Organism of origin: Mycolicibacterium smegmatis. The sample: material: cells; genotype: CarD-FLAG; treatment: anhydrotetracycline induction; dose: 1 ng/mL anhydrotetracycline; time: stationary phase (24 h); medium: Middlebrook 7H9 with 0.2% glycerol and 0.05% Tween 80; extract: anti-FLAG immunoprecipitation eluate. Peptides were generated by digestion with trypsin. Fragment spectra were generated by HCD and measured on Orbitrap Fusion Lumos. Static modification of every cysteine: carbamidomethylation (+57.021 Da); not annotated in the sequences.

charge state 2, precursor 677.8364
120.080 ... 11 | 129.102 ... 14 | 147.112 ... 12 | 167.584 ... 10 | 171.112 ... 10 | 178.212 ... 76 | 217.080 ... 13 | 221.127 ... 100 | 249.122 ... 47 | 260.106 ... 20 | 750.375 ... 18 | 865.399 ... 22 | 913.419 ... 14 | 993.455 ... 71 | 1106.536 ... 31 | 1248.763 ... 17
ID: TFIGADFIEEGR
ID confidence: fairly high, 90%
Modifications: none; Elemental formula: C61H91N15O20; Calculated mass: 1353.6565 Da; Error: +1.3 ppm; Intensity explained: 64%; Bond coverage: 4 of 11; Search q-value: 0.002; Precursor neutral mass: 1353.658 Da; Residues the ladder does not order: T1-F2, G4-A5, F7-R12
Marked peaks:
120.080	Imm-F
171.112	internal IG
221.127	a(2)
249.122	b(2)
750.375	y(6)
865.399	y(7)
993.455	y(9)
1106.536	y(10)